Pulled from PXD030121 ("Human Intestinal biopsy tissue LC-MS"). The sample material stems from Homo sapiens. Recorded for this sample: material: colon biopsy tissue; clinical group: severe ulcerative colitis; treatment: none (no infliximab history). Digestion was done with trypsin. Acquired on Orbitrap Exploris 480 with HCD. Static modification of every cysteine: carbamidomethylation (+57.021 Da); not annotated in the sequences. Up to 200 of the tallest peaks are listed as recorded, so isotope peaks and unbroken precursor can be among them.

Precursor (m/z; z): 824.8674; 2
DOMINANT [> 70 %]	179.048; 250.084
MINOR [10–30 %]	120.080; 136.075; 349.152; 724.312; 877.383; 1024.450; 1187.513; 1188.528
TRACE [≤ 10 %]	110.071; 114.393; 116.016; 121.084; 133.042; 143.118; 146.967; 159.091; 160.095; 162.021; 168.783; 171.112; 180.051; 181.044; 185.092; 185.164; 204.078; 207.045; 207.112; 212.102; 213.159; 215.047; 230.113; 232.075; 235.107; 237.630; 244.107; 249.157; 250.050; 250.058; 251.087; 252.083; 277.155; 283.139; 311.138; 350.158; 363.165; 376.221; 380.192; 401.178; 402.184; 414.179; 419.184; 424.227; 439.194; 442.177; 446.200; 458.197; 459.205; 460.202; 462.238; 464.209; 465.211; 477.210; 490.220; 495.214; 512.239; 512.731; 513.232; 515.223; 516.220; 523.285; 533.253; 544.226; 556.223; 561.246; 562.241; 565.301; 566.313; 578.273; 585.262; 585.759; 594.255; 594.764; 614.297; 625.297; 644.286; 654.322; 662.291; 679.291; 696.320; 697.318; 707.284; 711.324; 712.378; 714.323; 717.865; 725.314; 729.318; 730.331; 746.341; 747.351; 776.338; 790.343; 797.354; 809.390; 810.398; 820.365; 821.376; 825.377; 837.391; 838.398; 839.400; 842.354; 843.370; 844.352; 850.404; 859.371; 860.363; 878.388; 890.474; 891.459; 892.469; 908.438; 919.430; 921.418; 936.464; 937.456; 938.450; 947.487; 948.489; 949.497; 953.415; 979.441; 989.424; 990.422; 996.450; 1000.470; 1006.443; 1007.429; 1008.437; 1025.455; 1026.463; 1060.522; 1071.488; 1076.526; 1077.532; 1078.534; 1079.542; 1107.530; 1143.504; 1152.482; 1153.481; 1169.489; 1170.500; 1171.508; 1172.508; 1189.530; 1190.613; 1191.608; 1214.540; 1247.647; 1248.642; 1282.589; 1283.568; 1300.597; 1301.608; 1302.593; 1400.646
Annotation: 179.05 y1, 250.08 y2, 349.15 y3, 462.24 y4, 625.30 y5, 235.11 b2, 363.17 b3, 464.21 b4, 746.34 b7, 877.38 b8, 1024.45 b9, 1187.51 b10, 1300.60 b11, 232.08 y2-18, 446.20 b4-18, 729.32 b7-17, 859.37 b8-18, 860.36 b8-17, 1006.44 b9-18, 1007.43 b9-17, 1282.59 b11-18, 1283.57 b11-17, 207.11 a2, 996.45 a9, 143.12 internal VA-28, 171.11 internal VA, 185.16 internal IV-28, 212.10 internal QT-18, 213.16 internal IV, 230.11 internal QT, 249.16 internal YI-28, 277.16 internal YI, 283.14 internal PAN, 311.14 internal FY, 376.22 internal YIV, 414.18 internal PANM, 442.18 internal MFY, 523.29 internal FYIV, 556.22 internal NMFY, 561.25 internal PANMF, 724.31 internal PANMFY, 120.08 immonium F, 133.04 immonium C(cam), 136.08 immonium Y, 121.08 immonium F 13C, 180.05 y1 13C, 251.09 y2 13C, 350.16 y3 13C, 465.21 b4 13C, 725.31 internal PANMFY 13C, 747.35 b7 13C, 878.39 b8 13C, 1008.44 b9-17 13C, 1025.46 b9 13C, 1026.46 b9 13C2, 1301.61 b11 13C
Interpretation: YAQTPANMFYIVAC (90%)
Monoisotopic mass: 1647.7425 Da
Backbone bonds with an ion: 10 of 13
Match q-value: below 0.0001
Neutral mass: 1647.720 Da
Specificity: one end was not made by the enzyme
Stretches of unproven order: Y1-A2, P5-N7